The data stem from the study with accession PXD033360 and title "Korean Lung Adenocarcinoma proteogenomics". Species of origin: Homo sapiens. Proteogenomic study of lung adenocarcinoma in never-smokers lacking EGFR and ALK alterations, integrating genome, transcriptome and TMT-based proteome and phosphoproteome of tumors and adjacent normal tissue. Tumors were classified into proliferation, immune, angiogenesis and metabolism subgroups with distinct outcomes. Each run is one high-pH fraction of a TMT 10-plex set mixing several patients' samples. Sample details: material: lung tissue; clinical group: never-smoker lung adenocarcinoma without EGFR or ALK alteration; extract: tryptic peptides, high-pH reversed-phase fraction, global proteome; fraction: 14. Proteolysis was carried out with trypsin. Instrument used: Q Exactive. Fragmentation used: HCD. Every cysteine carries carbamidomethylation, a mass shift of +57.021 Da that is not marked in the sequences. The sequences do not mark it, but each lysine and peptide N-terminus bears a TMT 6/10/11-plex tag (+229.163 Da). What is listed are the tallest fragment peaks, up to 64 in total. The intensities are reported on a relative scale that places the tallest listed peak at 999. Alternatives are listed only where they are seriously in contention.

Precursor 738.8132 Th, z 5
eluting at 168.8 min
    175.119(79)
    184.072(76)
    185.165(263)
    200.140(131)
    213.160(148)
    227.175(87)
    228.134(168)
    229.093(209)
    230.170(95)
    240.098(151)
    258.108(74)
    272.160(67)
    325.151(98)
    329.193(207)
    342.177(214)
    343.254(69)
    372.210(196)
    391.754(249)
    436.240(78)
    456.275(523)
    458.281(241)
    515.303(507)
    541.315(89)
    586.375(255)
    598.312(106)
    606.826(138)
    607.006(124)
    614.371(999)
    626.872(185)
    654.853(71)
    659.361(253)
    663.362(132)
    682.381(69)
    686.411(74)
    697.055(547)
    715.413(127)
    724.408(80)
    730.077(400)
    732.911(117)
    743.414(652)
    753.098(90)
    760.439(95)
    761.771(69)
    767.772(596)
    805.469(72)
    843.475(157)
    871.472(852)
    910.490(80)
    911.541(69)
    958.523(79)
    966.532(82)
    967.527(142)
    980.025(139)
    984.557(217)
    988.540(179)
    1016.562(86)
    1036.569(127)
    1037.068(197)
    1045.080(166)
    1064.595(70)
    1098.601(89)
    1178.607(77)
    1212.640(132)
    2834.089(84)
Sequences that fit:
  IDGVEQLNNILVIGM(+15.99)TNRPDLIDEALLRPGR	0.99
Formula: C157[13C]4H274N45[15N]O50S | Protein: Vesicle-fusing ATPase (NSF, P46459) | Position in protein: 358-388 | Organism: Homo sapiens | Observed mass: 3689.030 Da | Residues whose order the peaks leave open: I10-R18, P19-D20, L21-D23, A25-R28, P29-G30
Labelled peaks: 175.119 (y1+), 329.193 (y3+), 391.754 (y7++), 911.541 (y8+), 456.275 (y8++), 626.872 (y11++), 732.911 (y13++), 343.254 (b1+), 458.281 (b2+), 515.303 (b3+), 614.371 (b4+), 743.414 (b5+), 871.472 (b6+), 984.557 (b7+), 1098.601 (b8+), 1212.640 (b9+), 967.527 (b7-NH3+), 586.375 (a4+), 843.475 (a6+), 185.165 (int. LV-CO), 200.140 (int. LN-CO), 213.160 (int. LV), 227.175 (int. IL), 228.134 (int. LN), 229.093 (int. NN), 240.098 (int. EQ-H2O), 258.108 (int. EQ), 342.177 (int. LNN), 230.170 (cleaved tag)